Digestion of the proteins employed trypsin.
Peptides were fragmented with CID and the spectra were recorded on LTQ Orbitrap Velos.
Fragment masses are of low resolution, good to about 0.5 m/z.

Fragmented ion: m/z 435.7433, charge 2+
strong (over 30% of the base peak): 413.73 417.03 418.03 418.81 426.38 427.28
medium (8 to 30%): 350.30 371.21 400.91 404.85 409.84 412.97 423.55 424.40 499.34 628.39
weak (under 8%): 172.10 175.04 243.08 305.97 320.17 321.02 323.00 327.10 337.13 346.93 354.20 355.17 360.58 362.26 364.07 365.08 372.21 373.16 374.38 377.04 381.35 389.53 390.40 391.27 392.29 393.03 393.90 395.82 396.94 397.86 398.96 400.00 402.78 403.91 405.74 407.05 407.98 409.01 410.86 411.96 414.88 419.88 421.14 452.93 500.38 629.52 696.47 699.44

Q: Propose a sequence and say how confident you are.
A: GNAEKPVR [0.99]

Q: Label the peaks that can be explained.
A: {"175.04": "y1", "371.21": "y3", "499.34": "y4", "628.39": "y5", "699.44": "y6", "350.30": "y6^2", "172.10": "b2", "243.08": "b3", "696.47": "b7", "355.17": "b4-17", "426.38": "prec-18^2", "629.52": "y5 iso1"}

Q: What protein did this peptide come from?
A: Small ribosomal subunit protein uS12 (rps12, A0A558GC79), residues 135 to 142.

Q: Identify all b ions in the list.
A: b2, b3 and b7.